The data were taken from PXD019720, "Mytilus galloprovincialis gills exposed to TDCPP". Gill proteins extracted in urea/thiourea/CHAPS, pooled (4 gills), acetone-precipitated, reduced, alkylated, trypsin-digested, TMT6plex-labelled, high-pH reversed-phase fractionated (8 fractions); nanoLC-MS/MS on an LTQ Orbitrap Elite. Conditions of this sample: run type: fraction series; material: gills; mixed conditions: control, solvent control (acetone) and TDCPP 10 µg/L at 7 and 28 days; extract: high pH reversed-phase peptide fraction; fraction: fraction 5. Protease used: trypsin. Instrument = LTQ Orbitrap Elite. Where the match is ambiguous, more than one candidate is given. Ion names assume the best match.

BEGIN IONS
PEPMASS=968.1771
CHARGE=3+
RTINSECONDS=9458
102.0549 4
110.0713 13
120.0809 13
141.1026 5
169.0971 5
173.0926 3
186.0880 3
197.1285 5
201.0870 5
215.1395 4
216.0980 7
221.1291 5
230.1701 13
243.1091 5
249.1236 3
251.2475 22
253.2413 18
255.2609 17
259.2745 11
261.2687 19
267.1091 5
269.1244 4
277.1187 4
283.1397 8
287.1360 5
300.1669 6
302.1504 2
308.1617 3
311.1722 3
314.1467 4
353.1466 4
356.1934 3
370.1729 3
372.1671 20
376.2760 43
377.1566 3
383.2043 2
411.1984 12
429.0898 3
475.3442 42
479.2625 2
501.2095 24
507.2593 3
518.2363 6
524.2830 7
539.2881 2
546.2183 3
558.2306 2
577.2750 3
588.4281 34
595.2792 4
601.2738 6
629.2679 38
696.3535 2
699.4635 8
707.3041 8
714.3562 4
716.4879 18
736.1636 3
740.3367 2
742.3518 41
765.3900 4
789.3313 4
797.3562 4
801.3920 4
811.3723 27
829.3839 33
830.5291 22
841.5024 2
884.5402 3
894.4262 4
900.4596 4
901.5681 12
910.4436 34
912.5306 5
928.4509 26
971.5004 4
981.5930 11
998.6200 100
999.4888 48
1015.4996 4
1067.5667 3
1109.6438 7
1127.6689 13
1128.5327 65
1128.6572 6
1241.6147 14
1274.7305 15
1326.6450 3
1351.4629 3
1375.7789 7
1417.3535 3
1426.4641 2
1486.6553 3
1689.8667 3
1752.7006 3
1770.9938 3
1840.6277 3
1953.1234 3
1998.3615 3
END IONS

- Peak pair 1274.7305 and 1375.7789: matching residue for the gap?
  Peak-to-peak difference 101.0484; matches threonine (T), residue mass 101.0477.

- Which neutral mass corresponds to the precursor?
  2901.509 Da, the result of (m/z minus 1.00728) times 3.

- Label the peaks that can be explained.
  imm E: 102.0549
imm H: 110.0713
imm F: 120.0809
int(PA-CO): 141.1026
int(PA): 169.0971
int(AT): 173.0926
int(NA): 186.0880
int(IT-H2O): 197.1285
int(AE): 201.0870
int(IT): 215.1395
int(TN): 216.0980
int(TF-CO): 221.1291
intact tag: 230.1701
int(NQ): 243.1091
int(TF): 249.1236
int(HE): 267.1091
int(TNA-H2O): 269.1244
int(FE): 277.1187
int(PAN): 283.1397
int(TNA): 287.1360
int(ANQ): 314.1467
int(NQL): 356.1934
b3: 372.1671
y1: 376.2760
int(PANQ): 411.1984
y2: 475.3442
b4: 501.2095
int(PANQL): 524.2830
int(YHEQ): 558.2306
y3: 588.4281
a5: 601.2738
b5: 629.2679
y4-NH3: 699.4635
a6: 714.3562
y4: 716.4879
b6: 742.3518
a7: 801.3920
b7-H2O: 811.3723
b7: 829.3839
y5: 830.5291
y6-NH3: 884.5402
a8: 900.4596
y6: 901.5681
b8-H2O: 910.4436
b8: 928.4509
a9: 971.5004
y7-NH3: 981.5930
y7: 998.6200
b9: 999.4888
y8-H2O: 1109.6438
y8: 1127.6689
b10: 1128.5327
b11: 1241.6147
y9: 1274.7305
y10: 1375.7789

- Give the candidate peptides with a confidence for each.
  {"AYHEQLSVAEITNATFEPANQLVK[TMT6plex]": "very strong"}

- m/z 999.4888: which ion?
  m/z 999.4888 is due to b9, that is, the first 9 residues (AYHEQLSVA), charge 1+.

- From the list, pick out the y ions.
  y1, y2, y3, y4, y5, y6, y7, y8, y9 and y10.